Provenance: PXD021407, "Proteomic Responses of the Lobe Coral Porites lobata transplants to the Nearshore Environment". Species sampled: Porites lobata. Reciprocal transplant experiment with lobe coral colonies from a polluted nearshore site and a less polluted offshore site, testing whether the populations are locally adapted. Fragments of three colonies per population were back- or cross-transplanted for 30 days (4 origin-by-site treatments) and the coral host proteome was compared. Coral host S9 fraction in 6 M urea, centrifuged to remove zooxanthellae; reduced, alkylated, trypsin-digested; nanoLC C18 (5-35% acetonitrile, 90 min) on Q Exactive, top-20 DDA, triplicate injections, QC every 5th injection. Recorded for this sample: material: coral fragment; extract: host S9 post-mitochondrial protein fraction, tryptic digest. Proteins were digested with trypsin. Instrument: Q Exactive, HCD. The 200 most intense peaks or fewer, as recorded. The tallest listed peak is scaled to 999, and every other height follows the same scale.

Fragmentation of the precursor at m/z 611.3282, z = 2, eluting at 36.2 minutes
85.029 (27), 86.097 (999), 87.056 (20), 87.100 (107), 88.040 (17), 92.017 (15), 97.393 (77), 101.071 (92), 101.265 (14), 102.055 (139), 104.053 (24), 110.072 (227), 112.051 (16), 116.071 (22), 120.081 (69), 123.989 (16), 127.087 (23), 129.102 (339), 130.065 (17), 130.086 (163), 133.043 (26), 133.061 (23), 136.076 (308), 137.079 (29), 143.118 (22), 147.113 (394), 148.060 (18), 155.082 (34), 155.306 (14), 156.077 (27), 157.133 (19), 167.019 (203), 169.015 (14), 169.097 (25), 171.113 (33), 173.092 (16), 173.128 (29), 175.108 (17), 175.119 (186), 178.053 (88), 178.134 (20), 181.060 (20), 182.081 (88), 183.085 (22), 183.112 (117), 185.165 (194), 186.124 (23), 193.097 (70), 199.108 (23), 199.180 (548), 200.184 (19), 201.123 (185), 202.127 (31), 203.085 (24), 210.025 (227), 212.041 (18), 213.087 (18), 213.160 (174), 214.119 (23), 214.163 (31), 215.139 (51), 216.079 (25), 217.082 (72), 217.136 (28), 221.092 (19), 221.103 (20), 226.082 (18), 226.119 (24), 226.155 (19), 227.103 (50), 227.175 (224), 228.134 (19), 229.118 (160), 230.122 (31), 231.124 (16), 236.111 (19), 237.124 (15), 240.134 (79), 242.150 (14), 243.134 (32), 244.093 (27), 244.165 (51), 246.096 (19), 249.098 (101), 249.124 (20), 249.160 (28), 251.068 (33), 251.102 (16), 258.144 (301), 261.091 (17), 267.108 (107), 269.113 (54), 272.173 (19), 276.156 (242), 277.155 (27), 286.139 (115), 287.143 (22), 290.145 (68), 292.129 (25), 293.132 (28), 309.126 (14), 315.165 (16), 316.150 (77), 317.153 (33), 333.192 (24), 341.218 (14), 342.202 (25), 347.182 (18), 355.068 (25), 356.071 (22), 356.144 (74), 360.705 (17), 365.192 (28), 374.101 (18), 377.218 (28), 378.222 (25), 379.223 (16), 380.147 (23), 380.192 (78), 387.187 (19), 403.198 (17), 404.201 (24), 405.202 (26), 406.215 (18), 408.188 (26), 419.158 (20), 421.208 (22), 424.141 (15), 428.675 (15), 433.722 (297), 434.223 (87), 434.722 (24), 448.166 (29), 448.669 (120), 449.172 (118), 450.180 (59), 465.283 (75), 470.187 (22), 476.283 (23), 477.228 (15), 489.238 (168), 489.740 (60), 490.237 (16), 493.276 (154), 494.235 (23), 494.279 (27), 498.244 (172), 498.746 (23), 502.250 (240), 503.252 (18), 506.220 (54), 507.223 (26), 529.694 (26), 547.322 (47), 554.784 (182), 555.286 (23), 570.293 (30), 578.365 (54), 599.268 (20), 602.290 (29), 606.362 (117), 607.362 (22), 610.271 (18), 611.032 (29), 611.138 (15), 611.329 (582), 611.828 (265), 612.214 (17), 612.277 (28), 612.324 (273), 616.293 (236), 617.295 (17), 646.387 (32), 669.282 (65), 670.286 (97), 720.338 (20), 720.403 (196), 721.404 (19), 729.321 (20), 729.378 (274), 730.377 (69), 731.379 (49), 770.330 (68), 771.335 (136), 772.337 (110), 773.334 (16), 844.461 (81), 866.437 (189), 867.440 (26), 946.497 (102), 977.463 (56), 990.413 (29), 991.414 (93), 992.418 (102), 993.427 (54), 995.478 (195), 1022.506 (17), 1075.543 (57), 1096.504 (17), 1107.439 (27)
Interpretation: LLEHINPEEK, probability 0.99
Mods: none
Molecular formula: C54H88N14O18
Precursor mass error: +1.4 ppm
Bond coverage: 9 of 9
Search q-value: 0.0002
Taxon: Porites lobata
Precursor neutral mass: 1220.642 Da
Fragment ions: imm(L/I) at 86.10, imm(N) at 87.06, imm(L/I) isotope at 87.10, imm(E) at 102.06, imm(H) at 110.07, y1-H2O+ at 129.10, y1-NH3+ at 130.09, y1+ at 147.11, internal PE-CO at 199.11, a2+ at 199.18, a2+ isotope at 200.18, internal LE-CO at 215.14, internal PE at 227.10, b2+ at 227.18, internal IN at 228.13, internal LE at 243.13, internal EH-H2O at 249.10, y2-H2O+ at 258.14, internal EH at 267.11, y2+ at 276.16, internal PEE at 356.14, b6++ at 360.71, y6++ at 365.19, internal LEH at 380.19, y3-H2O+ at 387.19, y3+ at 405.20, y7++ at 433.72, y7++ isotope at 434.22, y7++ 2nd isotope at 434.72, a4+ at 465.28, internal NPEE at 470.19, y8-H2O++ at 489.24, y8-H2O++ isotope at 489.74, y8-H2O++ 2nd isotope at 490.24, b4+ at 493.28, internal EHIN at 494.24, b4+ isotope at 494.28, y8++ at 498.24, y8++ isotope at 498.75, y4+ at 502.25, y4+ isotope at 503.25, y9++ at 554.78, y9++ isotope at 555.29, a5+ at 578.37, y5-NH3+ at 599.27, b5+ at 606.36, b5+ isotope at 607.36, precursor++ at 611.33, precursor++ isotope at 611.83, precursor++ 2nd isotope at 612.32, y5+ at 616.29, y5+ isotope at 617.30, b6+ at 720.40, b6+ isotope at 721.40, y6+ at 729.38, y6+ isotope at 730.38, y6+ 2nd isotope at 731.38, y7+ at 866.44, y7+ isotope at 867.44, b8+ at 946.50, y8-H2O+ at 977.46, y8+ at 995.48, b9+ at 1075.54
Apparently also in the isolation window: LDGYTYSEDR (2+, m/z 609.77): y1+ at 175.12, b2+ at 229.12, b3+ at 286.14, y2+ at 290.15, y4+ at 506.22, y5+ at 669.28, y6+ at 770.33, y8+ at 990.41